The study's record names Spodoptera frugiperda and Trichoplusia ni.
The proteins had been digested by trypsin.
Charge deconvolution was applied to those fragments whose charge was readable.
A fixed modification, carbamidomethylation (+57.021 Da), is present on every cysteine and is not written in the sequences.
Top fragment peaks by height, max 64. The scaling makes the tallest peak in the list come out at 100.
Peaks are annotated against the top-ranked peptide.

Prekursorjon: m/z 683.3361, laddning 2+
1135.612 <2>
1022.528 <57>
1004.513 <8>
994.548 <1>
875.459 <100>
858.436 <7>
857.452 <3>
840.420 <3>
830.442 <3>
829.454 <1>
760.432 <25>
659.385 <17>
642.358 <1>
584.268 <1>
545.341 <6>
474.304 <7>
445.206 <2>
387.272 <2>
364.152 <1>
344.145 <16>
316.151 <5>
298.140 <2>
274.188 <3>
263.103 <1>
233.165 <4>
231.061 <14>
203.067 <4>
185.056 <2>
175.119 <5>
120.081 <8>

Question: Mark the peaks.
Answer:
175.12  y1
274.19  y2
387.27  y3
474.30  y4
545.34  y5
659.39  y6
760.43  y7
875.46  y8
1022.53  y9
1135.61  y10
231.06  b2
344.15  b3
642.36  y6-NH3
857.45  y8-H2O
858.44  y8-NH3
1004.51  y9-H2O
203.07  a2
316.15  a3
263.10  internal FN(+0.98)
364.15  internal FN(+0.98)T
120.08  immonium F

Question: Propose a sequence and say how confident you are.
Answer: DDLFN(+0.98)TNASIVR (near certain)

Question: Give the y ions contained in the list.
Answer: y1, y2, y3, y4, y5, y6, y7, y8, y9 and y10.

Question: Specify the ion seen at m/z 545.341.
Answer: The ion y5 accounts for m/z 545.341: the last 5 residues (ASIVR), charge 1+.

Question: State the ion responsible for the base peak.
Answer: Ion: y8. m/z: 875.459. Corresponds to the last 8 residues (NTNASIVR), charge 1+.

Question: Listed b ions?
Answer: b2 and b3.